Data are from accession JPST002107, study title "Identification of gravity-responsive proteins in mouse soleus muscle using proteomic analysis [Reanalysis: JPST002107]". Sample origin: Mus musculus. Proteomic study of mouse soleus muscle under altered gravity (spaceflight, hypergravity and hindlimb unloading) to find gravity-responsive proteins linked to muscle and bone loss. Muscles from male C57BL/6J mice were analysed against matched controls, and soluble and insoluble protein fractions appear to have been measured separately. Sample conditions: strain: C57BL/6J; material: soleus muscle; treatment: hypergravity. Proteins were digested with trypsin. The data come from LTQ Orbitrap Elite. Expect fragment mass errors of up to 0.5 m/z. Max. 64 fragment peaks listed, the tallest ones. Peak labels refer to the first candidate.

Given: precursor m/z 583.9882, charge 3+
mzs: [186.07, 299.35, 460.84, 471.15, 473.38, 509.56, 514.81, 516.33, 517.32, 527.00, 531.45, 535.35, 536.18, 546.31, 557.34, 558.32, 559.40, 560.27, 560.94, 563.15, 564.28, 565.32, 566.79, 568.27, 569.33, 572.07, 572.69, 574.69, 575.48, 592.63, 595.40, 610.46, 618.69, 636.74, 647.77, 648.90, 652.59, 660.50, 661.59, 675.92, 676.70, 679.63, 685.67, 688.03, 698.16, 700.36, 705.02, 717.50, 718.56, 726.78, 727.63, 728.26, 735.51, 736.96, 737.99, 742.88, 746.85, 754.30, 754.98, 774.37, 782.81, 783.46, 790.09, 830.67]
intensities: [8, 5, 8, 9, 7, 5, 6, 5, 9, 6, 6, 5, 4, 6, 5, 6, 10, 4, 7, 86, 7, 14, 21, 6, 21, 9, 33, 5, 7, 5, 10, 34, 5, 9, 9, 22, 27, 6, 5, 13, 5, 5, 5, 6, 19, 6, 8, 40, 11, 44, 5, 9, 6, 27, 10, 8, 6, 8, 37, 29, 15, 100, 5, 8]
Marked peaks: 531.45 = y4, 717.50 = y5 +E(+57.02), 830.67 = y6 +L, 675.92 = y10++, 726.78 = y11++ +T, 782.81 = y12++ +L, 565.32 = y13+++ +K, 186.07 = b2 +GK, 299.35 = b3 +L, 563.15 = b5 +TY, 460.84 = b8++ +TQQ, 517.32 = b9++ +L, 610.46 = b10++ +E(+57.02), 546.31 = b5-NH3, 564.28 = b5 isotope, 718.56 = y5 isotope
Sequences that fit:
  GKLTYTQQLE(+57.02)DLKR | 40%
  GKLTYTQQLEDLK(+57.02)R | 30%
Same sequence; the site is what is uncertain.